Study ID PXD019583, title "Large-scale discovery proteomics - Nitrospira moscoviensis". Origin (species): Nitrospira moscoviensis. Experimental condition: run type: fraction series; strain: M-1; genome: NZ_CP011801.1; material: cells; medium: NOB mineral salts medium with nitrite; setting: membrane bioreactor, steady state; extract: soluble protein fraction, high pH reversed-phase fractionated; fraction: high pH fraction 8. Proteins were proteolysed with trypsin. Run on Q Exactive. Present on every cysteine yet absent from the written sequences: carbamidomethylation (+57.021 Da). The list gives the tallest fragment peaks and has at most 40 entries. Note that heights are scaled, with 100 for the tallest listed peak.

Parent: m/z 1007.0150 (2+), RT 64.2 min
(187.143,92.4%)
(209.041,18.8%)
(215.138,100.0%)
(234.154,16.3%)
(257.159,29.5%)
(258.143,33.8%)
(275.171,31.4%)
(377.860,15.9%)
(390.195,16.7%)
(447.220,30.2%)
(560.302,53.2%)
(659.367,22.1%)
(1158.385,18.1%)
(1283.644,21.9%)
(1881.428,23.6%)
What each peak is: a2 187.143, b2 215.138, y2-H2O 257.159, y2-NH3 258.143, y2 275.171, y3 390.195, y4 447.220, y5 560.302, y6 659.367, y11 1283.644
Candidate sequences:
1. TIVSQNSAFDKYVLGDQK (confidence 90%)
Modified residues: none | Formula: C89H141N23O30 | Monoisotopic mass: 2012.0215 Da | Mass error: -3.0 ppm | Intensity explained: 82% | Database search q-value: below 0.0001 | Species: Nitrospira moscoviensis | Order not shown by the fragments: T1-I2, V3-S7, A8-Y12, Q17-K18